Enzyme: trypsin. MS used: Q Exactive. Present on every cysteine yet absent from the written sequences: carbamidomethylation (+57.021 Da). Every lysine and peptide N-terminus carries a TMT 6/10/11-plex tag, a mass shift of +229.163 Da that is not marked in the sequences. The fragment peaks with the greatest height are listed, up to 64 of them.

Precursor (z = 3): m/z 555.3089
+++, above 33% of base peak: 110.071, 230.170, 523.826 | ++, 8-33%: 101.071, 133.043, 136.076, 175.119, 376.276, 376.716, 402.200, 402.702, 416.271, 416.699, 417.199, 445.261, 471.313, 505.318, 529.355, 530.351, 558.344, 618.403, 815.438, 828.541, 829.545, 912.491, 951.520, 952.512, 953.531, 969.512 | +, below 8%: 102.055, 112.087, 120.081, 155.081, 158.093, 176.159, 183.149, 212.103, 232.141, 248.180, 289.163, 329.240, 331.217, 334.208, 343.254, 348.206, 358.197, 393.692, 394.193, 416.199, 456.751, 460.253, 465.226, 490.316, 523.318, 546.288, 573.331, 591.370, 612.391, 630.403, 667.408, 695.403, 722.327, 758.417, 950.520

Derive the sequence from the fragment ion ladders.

Precursor (3+) at m/z 555.3089: neutral mass 1662.905 Da.

y ladder (C-terminus first), start = water + proton (19.018):
y1 175.119: +156.101 = R
y? 460.253: +285.134 = a gap consistent with E + R, or V + W
y? 573.331: +113.078 = L/I
y? 758.417: +185.086 = a gap consistent with A + N, or G + Q
y? 815.438: +57.021 = G
y? 912.491: +97.053 = P
y? 969.512: +57.021 = G
Delta (MH+ - last y): 694.40 = residues left unassigned

From a start of one proton (1.007), the b ions read from the N-terminal end:
b1 331.217: +330.210 = T with the terminal +229.16
b2 445.261: +114.044 = N
b3 558.344: +113.083 = L/I
b4 695.403: +137.059 = H

What the steps support is TNLHGPG<gap 185.086>L<gap 285.134>R; they leave the rest open. L is written for L/I.

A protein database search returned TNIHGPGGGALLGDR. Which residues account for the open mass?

- GGA: calculated 185.080, observed 185.086
- LGD: calculated 285.132, observed 285.134
Its calculated mass is 1662.900 Da, and the precursor gives 1662.905.

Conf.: almost certain
Annotation: 110.07 [imm. H], 230.17 [cleaved tag], 558.34 [b3], 175.12 [y1], 445.26 [b2], 530.35 [a3], 815.44 [y9], 969.51 [y11], 912.49 [y10], 376.72 [b5 2+], 348.21 [b4 2+], 158.09 [y1-NH3], 546.29 [b10 2+], 155.08 [internal GP], 331.22 [b1], 695.40 [b4], 758.42 [y8], 456.75 [y10 2+], 667.41 [a4], 460.25 [y4], 212.10 [internal GPG], 573.33 [y5], 112.09 [imm. R-NH3]